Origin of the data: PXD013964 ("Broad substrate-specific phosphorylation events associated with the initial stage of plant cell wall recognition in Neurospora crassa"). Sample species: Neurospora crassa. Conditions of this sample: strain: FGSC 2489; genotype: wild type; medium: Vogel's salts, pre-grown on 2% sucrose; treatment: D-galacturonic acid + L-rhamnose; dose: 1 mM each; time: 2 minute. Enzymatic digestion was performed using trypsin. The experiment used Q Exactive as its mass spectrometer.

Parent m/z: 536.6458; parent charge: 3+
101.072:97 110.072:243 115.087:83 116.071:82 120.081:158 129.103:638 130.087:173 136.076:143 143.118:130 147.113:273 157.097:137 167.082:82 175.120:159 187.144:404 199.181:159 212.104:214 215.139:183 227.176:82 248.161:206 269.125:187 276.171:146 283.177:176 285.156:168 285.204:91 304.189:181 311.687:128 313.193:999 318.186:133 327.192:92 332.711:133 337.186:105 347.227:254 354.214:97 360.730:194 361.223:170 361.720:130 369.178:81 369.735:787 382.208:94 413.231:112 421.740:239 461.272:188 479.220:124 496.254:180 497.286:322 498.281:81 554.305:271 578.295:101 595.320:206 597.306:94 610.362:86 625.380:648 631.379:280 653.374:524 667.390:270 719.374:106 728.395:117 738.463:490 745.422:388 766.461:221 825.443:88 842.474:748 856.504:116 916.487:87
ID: RKPDGVLPNGLNVTK
Confidence in the match: 99%
Lower-ranked matches: none in contention
Molecular formula: C70H122N22O21; Mass error: +0.1 ppm; Matched intensity: 53%; Backbone bonds with an ion: 11 of 14; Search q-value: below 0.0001; Source protein: Glycogen [starch] synthase (gsy-1, O93869); Location: 258-272; Observed mass: 1606.916 Da; Residues whose order the peaks leave open: R1-K2, P3-D4, G10-L11
Interpreted peaks:
101.072 97 unassigned
110.072 243 unassigned
115.087 83 unassigned
116.071 82 y2-NH3 2+
120.081 158 unassigned
129.103 638 y1-H2O
130.087 173 y1-NH3
136.076 143 unassigned
143.118 130 unassigned
147.113 273 y1
157.097 137 unassigned
167.082 82 unassigned
175.120 159 unassigned
187.144 404 unassigned
199.181 159 unassigned
212.104 214 unassigned
215.139 183 unassigned
227.176 82 unassigned
248.161 206 y2
269.125 187 int PNG
276.171 146 unassigned
283.177 176 unassigned
285.156 168 int NGL
285.204 91 b2
304.189 181 unassigned
311.687 128 unassigned
313.193 999 unassigned
318.186 133 b6-H2O 2+
327.192 92 b6 2+
332.711 133 unassigned
337.186 105 unassigned
347.227 254 y3
354.214 97 unassigned
360.730 194 unassigned
361.223 170 unassigned
361.720 130 unassigned
369.178 81 int PDGV
369.735 787 unassigned
382.208 94 int LPNG
413.231 112 y8-NH3 2+
421.740 239 y8 2+
461.272 188 y4
479.220 124 unassigned
496.254 180 int PNGLN
497.286 322 b4
498.281 81 unassigned
554.305 271 b5
578.295 101 unassigned
595.320 206 int PNGLNV
597.306 94 unassigned
610.362 86 unassigned
625.380 648 a6
631.379 280 y6
653.374 524 b6
667.390 270 unassigned
719.374 106 unassigned
728.395 117 y7-NH3
738.463 490 a7
745.422 388 y7
766.461 221 b7
825.443 88 y8-NH3
842.474 748 y8
856.504 116 unassigned
916.487 87 unassigned